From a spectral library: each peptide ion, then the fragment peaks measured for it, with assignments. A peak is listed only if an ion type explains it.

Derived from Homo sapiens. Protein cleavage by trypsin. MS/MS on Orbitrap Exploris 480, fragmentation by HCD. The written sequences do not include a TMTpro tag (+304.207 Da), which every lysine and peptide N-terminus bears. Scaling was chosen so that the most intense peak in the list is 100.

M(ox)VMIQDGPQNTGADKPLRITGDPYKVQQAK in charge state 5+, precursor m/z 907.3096
155.082   7.1 = internal GP
216.098   7.1 = internal NT
226.119   15.9 = internal PQ
242.150   6.7 = internal IQ
244.093   18.5 = internal QD
283.141   6.8 = internal GPQ
301.114   9.2 = internal QDG
305.215   43.0 = whole tag
357.178   6.3 = internal IQD
433.310   17.2 = y1-18
451.320   49.5 = y1
452.250   45.2 = b1
487.320   32.6 = b2-64
522.357   32.6 = y2
523.324   9.6 = a2
551.318   93.1 = b2
618.361   60.1 = b3-64
633.390   6.6 = y3-17
650.416   23.8 = y3
654.364   8.7 = a3
655.427   8.1 = y6^2
682.359   100.0 = b3
693.428   8.8 = internal PYK
731.445   42.1 = b4-64
761.451   8.1 = y4-17
767.448   7.9 = a4
778.475   34.4 = y4
785.484   67.6 = y8^2
792.496   6.5 = internal PYKV
795.443   59.5 = b4
859.503   18.4 = b5-64
877.543   25.1 = y5
894.507   6.7 = prec-64^5
918.900   11.3 = y16^3
920.551   8.3 = internal PYKVQ
923.500   17.5 = b5
974.530   45.9 = b6-64
999.928   12.4 = y19^3
1031.549   20.2 = b7-64
1033.612   7.4 = y20^3
1038.529   28.1 = b6
1071.622   8.3 = y21^3
1095.540   22.6 = b7
1146.661   9.3 = y23^3
1569.959   24.7 = y8
Assignment confidence: 0.99

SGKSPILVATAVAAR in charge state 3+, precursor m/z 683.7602
112.087   12.8 = imm. R-17
158.093   23.6 = y1-17
175.119   100.0 = y1
229.130   13.5 = y2-17
246.156   12.9 = y2
272.160   9.5 = internal VAT
300.167   11.5 = y3-17
305.215   54.0 = whole tag
317.194   14.5 = y3
343.199   7.5 = internal VATA
392.247   23.1 = b1
416.262   13.8 = y4
441.289   9.9 = b3^2
449.268   6.8 = b2
484.805   23.9 = b4^2
487.298   15.5 = y5
588.346   20.2 = y6
589.873   54.0 = b6^2
646.415   53.1 = b7^2
659.384   44.7 = y7
695.950   19.9 = b8^2
731.468   14.2 = b9^2
758.451   44.5 = y8
772.986   12.3 = b10-18^2
781.992   8.3 = b10^2
829.517   11.3 = y14^2
871.536   52.7 = y9
984.620   10.8 = y10
1081.673   97.3 = y11
1168.705   47.9 = y12
Assignment confidence: 0.99